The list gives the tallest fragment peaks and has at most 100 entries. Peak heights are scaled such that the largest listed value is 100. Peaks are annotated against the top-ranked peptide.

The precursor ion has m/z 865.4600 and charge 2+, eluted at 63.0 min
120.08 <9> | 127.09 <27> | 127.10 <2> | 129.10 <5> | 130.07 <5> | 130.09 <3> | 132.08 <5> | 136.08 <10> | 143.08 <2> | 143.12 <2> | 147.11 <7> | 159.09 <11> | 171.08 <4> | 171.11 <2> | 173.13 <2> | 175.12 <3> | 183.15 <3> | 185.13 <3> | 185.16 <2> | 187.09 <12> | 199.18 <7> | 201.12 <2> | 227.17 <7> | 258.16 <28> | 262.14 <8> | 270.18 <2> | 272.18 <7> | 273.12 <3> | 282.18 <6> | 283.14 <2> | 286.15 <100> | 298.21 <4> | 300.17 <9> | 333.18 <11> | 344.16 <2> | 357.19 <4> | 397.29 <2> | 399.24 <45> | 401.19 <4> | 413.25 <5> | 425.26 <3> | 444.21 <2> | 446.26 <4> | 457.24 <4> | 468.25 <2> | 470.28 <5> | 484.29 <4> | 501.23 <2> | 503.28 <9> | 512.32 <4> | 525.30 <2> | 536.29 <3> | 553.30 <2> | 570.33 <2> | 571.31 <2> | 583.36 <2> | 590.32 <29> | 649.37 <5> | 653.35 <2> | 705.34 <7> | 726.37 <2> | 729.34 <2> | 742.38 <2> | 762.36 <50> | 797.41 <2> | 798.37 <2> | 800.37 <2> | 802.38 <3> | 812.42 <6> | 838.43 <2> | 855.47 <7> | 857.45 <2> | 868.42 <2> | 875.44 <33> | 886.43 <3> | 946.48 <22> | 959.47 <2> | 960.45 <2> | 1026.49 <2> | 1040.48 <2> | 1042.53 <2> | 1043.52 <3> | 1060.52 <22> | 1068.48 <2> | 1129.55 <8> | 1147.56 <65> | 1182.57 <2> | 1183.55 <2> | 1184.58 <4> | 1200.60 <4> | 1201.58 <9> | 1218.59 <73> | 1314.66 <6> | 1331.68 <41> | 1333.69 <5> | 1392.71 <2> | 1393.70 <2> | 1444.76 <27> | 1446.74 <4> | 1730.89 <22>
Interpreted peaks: 147.11 -> y1 +K, 262.14 -> y2 +D, 333.18 -> y3 +A, 446.26 -> y4 +L, 503.28 -> y5 +G, 590.32 -> y6 +S, 705.34 -> y7 +D, 762.36 -> y8 +G, 875.44 -> y9 +L, 946.48 -> y10 +A, 1060.52 -> y11 +N, 1147.56 -> y12 +S, 1218.59 -> y13 +A, 1331.68 -> y14 +L, 1444.76 -> y15 +L, 286.15 -> b2 +VW, 399.24 -> b3 +L, 512.32 -> b4 +L, 583.36 -> b5 +A, 855.47 -> b8 +SNA, 129.10 -> y1-H2O, 130.09 -> y1-NH3, 1129.55 -> y12-H2O, 1201.58 -> y13-NH3, 1314.66 -> y14-NH3, 258.16 -> a2, 143.12 -> internal-LG-CO, 171.11 -> internal-LG, 185.13 -> internal-LA, 199.18 -> internal-LL-CO, 227.17 -> internal-LL, 272.18 -> internal-WL-CO, 273.12 -> internal-ASN, 298.21 -> internal-LLA, 300.17 -> internal-WL, 344.16 -> internal-ASNA, 413.25 -> internal-WLL, 484.29 -> internal-WLLA, 159.09 -> W immonium
Possible identities:
1. VWLLASNALGDSGLADK: firm, 99%
Molecular formula: C77H124N20O25
Calculated monoisotopic mass: 1728.9046 Da
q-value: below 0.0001
Protein match: Nephrin (NPHS1, O60500)
Order not shown by the fragments: V1-W2

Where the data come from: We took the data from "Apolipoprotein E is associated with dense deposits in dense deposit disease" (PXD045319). Taxon: Homo sapiens. Experimental condition: material: laser-microdissected glomeruli (FFPE kidney biopsy). For digestion, trypsin was used.